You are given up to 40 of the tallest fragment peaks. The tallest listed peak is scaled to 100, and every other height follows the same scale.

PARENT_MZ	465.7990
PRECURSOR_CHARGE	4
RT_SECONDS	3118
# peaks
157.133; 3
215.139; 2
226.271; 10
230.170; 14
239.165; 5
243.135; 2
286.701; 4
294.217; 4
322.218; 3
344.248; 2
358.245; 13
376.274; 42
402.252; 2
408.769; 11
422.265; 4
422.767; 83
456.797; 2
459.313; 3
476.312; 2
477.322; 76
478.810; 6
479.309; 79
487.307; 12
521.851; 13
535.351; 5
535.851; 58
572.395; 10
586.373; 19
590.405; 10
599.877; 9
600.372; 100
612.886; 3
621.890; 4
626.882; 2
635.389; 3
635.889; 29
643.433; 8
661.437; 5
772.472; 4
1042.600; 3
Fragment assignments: 376.274 y1 +K[TMT6plex], 477.322 y2 +T, 239.165 y2^2+, 590.405 y3 +L, 661.437 y4 +A, 294.217 b1^2+ +[TMT6plex]-K[TMT6plex], 358.245 b2^2+ +Q, 422.767 b3^2+ +E, 479.309 b4^2+ +L, 535.851 b5^2+ +L, 600.372 b6^2+ +E, 635.889 b7^2+ +A, 459.313 y2-H2O, 572.395 y3-H2O, 286.701 y3-H2O^2+, 643.433 y4-H2O, 322.218 y4-H2O^2+, 772.472 y5-H2O, 626.882 b7-H2O^2+, 215.139 internal-LT, 243.135 internal-EL, 230.170 tag ion
ID: [TMT6plex]-K[TMT6plex]QELLEALTK[TMT6plex], probability 99%
Formula: C76[13C]12H153N16[15N]3O23
Error: -1.7 ppm
Explained intensity: 83%
Backbone bonds with an ion: 9 of 9
Source protein: X-ray repair cross-complementing protein 6 (XRCC6, P12956)
Organism: Homo sapiens
Precursor neutral mass: 1859.167 Da

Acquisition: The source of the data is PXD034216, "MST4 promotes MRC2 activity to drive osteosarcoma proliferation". Sample: Homo sapiens. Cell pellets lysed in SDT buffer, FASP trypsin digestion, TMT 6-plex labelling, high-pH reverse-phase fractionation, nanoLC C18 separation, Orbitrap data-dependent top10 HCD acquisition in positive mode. Recorded for this sample: strain: SaOS-2; material: osteosarcoma cells; tmt mix: MST4 overexpression and empty vector control, three replicates each. Peptides were generated by digestion with trypsin. Fragmentation was carried out by HCD, with Orbitrap Fusion as the instrument.